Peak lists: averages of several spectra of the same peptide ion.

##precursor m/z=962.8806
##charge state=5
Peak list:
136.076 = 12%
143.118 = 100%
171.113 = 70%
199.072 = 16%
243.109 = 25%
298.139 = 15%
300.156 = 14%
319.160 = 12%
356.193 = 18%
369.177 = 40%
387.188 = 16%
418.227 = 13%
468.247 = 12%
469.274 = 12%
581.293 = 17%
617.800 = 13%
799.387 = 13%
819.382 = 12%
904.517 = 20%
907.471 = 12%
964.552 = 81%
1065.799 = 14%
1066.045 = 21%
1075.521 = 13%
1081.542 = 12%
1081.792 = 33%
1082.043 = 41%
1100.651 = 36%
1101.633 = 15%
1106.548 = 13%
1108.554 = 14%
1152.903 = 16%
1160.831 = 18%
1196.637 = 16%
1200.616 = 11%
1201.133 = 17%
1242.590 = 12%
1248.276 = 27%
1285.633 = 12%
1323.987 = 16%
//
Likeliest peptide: AVESVGGQLLITADHGN(deam)AEQM(ox)RDPATGQAHTAHTN(deam)LPVPLIYVGDK - 0.60
Fragment matches: {"immonium Y": 136.076, "a2": 143.118, "b2": 171.113, "int GGQ": 243.109, "b3": 300.156, "y3": 319.160, "int GGQL": 356.193, "b4-H2O": 369.177, "b4": 387.188, "y4": 418.227, "b5-H2O": 468.247, "y5": 581.293, "y8": 904.517, "y32^3+": 1152.903, "y23^2+": 1201.133, "y37^3+": 1323.987}

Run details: Species: Escherichia coli. Fragmentation | HCD.